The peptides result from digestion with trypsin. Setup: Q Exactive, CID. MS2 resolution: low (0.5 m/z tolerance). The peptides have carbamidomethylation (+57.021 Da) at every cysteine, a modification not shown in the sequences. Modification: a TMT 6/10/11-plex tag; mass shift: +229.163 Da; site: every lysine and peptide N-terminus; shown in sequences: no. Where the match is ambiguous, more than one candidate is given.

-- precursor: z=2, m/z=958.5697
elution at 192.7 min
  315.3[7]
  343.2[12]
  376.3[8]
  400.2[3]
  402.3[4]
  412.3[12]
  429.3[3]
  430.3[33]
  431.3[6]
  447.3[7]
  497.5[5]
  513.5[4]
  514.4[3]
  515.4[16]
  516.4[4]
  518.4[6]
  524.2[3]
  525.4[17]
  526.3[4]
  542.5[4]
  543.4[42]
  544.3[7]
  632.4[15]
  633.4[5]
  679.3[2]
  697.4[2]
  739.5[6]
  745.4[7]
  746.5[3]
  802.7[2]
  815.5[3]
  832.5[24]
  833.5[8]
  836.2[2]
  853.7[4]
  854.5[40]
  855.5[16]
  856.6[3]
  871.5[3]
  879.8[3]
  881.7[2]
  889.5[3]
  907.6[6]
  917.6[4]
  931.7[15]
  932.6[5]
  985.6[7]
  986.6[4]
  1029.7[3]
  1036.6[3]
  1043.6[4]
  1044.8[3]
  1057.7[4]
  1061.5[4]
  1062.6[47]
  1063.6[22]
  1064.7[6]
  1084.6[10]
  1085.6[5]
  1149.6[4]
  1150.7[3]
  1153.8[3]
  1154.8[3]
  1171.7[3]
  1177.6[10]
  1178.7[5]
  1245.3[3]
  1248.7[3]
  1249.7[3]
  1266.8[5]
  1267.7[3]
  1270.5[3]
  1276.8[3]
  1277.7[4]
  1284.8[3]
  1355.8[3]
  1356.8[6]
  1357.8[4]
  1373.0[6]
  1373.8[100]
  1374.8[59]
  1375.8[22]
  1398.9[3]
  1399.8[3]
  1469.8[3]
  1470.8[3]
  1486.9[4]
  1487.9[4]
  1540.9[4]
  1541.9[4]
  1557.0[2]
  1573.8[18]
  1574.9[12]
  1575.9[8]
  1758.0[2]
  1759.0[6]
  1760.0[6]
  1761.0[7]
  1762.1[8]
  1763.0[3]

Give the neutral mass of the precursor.
1915.125 Da = 2 × (m/z − 1.00728).

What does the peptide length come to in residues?
It contains 14 residues.

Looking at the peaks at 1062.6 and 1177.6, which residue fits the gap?
The match is aspartate (D): gap 115.0, residue mass 115.0.

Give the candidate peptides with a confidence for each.
#1 ISIPVDMVSINAAK, firm, 99%

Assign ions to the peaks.
315.3 a1, 343.2 b1, 376.3 y1, 402.3 a2, 412.3 b2-H2O, 429.3 y2-H2O, 430.3 b2, 431.3 b2 13C, 447.3 y2, 515.4 a3, 518.4 y3, 525.4 b3-H2O, 526.3 b3-H2O 13C, 543.4 b3, 544.3 b3 13C, 632.4 y4, 633.4 y4 13C, 739.5 b5, 745.4 y5, 746.5 y5 13C, 815.5 y6-NH3, 832.5 y6, 833.5 y6 13C, 854.5 b6, 855.5 b6 13C, 931.7 y7, 932.6 y7 13C, 985.6 b7, 986.6 b7 13C, 1062.6 y8, 1063.6 y8 13C, 1084.6 b8, 1085.6 b8 13C, 1171.7 b9, 1177.6 y9, 1178.7 y9 13C, 1266.8 b10-H2O, 1267.7 b10-H2O 13C, 1276.8 y10, 1284.8 b10, 1355.8 y11-H2O, 1356.8 y11-NH3, 1357.8 y11-NH3 13C, 1373.8 y11, 1374.8 y11 13C, 1398.9 b11, 1399.8 b11 13C, 1486.9 y12, 1487.9 y12 13C, 1540.9 b13, 1541.9 b13 13C, 1573.8 y13, 1574.9 y13 13C